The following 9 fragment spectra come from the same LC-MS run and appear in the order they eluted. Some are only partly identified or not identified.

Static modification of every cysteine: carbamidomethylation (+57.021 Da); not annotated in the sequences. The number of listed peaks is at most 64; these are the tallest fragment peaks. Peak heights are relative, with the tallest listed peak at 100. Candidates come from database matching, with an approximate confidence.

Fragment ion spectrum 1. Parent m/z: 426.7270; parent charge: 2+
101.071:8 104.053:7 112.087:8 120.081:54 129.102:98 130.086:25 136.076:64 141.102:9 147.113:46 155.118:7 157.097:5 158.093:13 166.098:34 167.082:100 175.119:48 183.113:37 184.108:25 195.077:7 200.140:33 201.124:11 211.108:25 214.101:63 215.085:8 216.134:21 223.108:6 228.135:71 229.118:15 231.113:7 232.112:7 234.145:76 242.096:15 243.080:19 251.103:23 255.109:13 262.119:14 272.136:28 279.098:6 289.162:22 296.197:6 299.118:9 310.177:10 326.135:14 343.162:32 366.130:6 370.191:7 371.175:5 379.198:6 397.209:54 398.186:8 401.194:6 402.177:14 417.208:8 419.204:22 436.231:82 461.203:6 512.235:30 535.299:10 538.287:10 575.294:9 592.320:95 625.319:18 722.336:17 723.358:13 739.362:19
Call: INLDYSK, 0.85; alternatively LNIDYSK, 0.10
Peak assignments for the leading candidate: y1 at 147.11 | y2 at 234.15 | y3 at 397.21 | y4 at 512.24 | y5 at 625.32 | y6 at 739.36 | b2 at 228.14 | y1-H2O at 129.10 | y1-NH3 at 130.09 | y2-H2O at 216.13 | y3-H2O at 379.20 | y6-NH3 at 722.34 | b2-NH3 at 211.11 | a2 at 200.14 | NLD internal at 343.16 | DYS internal at 366.13 | Imm-Y at 136.08
Likely also present: QMGVFNR, charge 2, m/z 426.21; its peaks: y1 at 175.12 | y2 at 289.16 | y3 at 436.23 | y4 at 535.30 | y5 at 592.32 | y6 at 723.36

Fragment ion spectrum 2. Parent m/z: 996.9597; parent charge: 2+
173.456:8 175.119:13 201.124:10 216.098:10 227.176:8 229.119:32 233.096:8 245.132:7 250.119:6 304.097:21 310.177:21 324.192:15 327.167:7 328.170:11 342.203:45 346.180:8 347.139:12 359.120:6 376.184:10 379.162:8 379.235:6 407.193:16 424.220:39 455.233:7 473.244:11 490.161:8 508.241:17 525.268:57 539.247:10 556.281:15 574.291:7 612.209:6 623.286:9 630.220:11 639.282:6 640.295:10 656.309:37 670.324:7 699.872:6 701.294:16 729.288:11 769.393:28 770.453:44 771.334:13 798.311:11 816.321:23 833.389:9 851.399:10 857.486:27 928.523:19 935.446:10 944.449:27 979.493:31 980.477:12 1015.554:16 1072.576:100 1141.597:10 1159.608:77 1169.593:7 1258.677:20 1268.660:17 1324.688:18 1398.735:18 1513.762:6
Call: unknown

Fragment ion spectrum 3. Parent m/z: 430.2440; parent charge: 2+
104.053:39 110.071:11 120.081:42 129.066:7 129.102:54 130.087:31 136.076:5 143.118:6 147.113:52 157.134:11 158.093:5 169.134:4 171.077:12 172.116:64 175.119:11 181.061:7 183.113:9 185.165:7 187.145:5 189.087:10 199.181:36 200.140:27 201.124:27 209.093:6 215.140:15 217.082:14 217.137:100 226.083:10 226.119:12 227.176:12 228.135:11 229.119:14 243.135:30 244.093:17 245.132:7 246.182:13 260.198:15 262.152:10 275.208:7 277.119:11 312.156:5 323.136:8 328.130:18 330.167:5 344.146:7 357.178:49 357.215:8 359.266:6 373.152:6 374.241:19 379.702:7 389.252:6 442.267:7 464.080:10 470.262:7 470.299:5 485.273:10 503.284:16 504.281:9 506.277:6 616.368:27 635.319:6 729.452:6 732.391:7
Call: EIIEDIK, 0.35; alternatively ILEEEVK, 0.10
Peak assignments for the leading candidate: y1 at 147.11 | y2 at 260.20 | b2 at 243.14 | y1-H2O at 129.10 | y1-NH3 at 130.09 | y3-H2O at 357.22 | a2 at 215.14

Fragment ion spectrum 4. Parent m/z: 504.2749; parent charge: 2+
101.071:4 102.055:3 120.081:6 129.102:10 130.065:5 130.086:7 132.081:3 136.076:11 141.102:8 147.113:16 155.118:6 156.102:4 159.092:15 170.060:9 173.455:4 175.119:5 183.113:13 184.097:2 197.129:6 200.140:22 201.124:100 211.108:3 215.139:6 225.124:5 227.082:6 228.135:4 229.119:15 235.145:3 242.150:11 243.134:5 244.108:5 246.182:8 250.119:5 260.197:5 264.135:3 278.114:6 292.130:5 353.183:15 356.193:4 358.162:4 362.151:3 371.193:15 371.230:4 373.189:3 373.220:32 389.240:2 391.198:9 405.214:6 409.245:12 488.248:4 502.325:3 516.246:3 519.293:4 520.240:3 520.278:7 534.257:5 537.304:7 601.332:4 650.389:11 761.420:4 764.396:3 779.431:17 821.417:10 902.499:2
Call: DLEIQYVK, 0.98
Peak assignments: y1 at 147.11 | y2 at 246.18 | y3 at 409.25 | y4 at 537.30 | y5 at 650.39 | y6 at 779.43 | b2 at 229.12 | b3 at 358.16 | y1-H2O at 129.10 | y1-NH3 at 130.09 | y4-H2O at 519.29 | y4-NH3 at 520.28 | y6-H2O at 761.42 | b2-H2O at 211.11 | a2 at 201.12 | LE-CO internal at 215.14 | LE-H2O internal at 225.12 | IQ internal at 242.15 | LE internal at 243.13 | QY-CO internal at 264.14 | QY internal at 292.13 | EIQ-H2O internal at 353.18 | EIQ internal at 371.19 | QYV internal at 391.20 | IQY internal at 405.21 | EIQY internal at 534.26 | Imm-Q at 101.07 | Imm-E at 102.06 | Imm-Y at 136.08
Likely also present: WGYIDPTR, charge 2, m/z 504.25; its peaks: y1 at 175.12 | b2 at 244.11 | y3 at 373.22 | y4 at 488.25 | y5 at 601.33 | y6 at 764.40 | y7 at 821.42

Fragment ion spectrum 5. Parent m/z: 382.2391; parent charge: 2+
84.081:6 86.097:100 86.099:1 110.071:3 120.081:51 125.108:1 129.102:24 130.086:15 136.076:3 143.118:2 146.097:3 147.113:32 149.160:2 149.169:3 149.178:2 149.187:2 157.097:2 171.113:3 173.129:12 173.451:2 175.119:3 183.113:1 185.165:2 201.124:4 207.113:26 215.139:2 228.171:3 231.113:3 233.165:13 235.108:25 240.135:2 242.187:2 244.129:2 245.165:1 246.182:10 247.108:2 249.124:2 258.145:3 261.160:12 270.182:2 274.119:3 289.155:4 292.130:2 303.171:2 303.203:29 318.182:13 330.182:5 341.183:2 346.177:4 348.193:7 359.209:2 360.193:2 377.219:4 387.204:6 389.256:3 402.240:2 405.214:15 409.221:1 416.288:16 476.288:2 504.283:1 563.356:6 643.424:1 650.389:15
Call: ISFLGVK, 0.95
Peak assignments: y1 at 147.11 | y2 at 246.18 | y3 at 303.20 | y4 at 416.29 | y5 at 563.36 | y6 at 650.39 | b2 at 201.12 | b3 at 348.19 | y1-H2O at 129.10 | y1-NH3 at 130.09 | y2-H2O at 228.17 | b2-H2O at 183.11 | b3-H2O at 330.18 | a2 at 173.13 | LG-CO internal at 143.12 | GV internal at 157.10 | LG internal at 171.11 | SF-CO internal at 207.11 | FL-CO internal at 233.17 | SF internal at 235.11 | FL internal at 261.16 | LGV internal at 270.18 | FLG internal at 318.18 | SFLG internal at 405.21 | Imm-K-NH3 at 84.08 | Imm-L/I at 86.10 | Imm-F at 120.08

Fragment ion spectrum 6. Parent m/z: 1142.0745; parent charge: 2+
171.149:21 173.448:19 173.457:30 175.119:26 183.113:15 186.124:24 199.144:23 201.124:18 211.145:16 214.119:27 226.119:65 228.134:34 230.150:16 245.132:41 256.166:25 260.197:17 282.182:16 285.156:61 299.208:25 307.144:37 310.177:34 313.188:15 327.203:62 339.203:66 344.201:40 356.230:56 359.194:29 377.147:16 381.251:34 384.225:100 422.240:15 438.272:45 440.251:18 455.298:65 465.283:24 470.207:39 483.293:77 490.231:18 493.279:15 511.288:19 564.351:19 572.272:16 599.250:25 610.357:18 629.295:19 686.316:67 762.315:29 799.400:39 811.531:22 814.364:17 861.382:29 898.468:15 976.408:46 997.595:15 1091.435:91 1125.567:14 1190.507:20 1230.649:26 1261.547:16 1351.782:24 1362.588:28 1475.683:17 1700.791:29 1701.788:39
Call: not identified

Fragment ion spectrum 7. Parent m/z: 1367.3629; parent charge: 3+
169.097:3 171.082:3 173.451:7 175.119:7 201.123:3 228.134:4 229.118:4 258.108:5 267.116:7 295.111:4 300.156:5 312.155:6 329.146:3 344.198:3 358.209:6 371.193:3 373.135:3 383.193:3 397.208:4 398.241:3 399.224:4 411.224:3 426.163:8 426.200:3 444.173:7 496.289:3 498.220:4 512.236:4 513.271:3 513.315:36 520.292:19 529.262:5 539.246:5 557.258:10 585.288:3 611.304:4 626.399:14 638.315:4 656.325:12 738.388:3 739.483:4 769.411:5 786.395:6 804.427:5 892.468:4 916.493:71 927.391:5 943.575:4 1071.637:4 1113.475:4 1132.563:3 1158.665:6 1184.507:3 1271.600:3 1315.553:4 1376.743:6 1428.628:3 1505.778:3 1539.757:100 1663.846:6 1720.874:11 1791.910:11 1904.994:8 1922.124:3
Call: no peptide assigned
A peptide near this m/z would explain some peaks: VDVPAPDVNTNGQIMAWMQDEYNK, charge 2, m/z 1368.13; its peaks: b4 at 411.22 | y7 at 927.39 | y9 at 1184.51 | y10 at 1315.55 | y11 at 1428.63

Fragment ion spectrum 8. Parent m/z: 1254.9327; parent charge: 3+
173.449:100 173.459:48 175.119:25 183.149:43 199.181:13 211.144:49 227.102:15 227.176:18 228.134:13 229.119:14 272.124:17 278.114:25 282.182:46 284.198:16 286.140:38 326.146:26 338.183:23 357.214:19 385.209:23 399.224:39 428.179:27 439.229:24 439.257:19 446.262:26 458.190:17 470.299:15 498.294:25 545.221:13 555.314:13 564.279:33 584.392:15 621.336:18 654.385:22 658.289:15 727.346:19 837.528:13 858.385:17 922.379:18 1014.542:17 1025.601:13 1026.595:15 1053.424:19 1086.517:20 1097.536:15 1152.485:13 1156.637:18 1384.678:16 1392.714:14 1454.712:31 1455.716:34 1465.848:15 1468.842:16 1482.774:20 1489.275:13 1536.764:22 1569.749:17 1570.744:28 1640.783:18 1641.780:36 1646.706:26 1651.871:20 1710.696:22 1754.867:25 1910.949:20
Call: no confident match

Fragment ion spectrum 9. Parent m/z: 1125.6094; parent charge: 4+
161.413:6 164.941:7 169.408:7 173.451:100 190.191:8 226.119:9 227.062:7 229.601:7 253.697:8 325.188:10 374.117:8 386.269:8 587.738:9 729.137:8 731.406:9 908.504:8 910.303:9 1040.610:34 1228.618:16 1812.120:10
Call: unidentified

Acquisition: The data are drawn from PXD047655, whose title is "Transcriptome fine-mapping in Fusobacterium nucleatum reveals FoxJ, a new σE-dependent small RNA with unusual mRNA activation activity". Sample from Fusobacterium nucleatum subsp. nucleatum ATCC 23726. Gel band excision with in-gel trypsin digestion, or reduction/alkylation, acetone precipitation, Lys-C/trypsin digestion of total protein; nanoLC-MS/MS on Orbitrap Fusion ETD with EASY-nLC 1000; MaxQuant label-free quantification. Peptides were produced with trypsin as the protease. Setup: Orbitrap Fusion, HCD.